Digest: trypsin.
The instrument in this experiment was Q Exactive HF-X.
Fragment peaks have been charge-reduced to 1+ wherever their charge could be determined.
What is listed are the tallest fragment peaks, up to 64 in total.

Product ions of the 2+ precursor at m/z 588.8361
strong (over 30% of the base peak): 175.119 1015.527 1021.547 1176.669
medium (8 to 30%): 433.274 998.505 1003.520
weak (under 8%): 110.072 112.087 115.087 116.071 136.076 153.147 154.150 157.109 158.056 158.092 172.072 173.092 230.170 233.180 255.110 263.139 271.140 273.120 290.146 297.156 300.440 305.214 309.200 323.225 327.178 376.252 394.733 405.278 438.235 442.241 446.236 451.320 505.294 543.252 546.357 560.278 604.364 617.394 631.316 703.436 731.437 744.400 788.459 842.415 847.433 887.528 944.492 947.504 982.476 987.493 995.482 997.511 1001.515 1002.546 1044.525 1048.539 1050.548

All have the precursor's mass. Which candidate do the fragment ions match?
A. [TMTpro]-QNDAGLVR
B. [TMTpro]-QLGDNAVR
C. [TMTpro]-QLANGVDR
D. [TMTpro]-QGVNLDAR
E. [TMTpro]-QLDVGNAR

Chosen: C ([TMTpro]-QLANGVDR). In terms of matched b and y ions, the counts are 4 for A, 6 for B, 13 for C, 4 for D and 6 for E.

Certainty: secure
Interpreted peaks:
imm. R-17: 112.087
y1-18: 157.109
y1-17: 158.092
y1: 175.119
int. NGV: 271.140
y2-17: 273.120
y2: 290.146
intact tag: 305.214
a1: 405.278
b1: 433.274
y4: 446.236
y5-17: 543.252
b2: 546.357
y5: 560.278
b3: 617.394
y6: 631.316
b4: 731.437
y7: 744.400
b5: 788.459
b6: 887.528
b7: 1002.546
precursor: 1176.669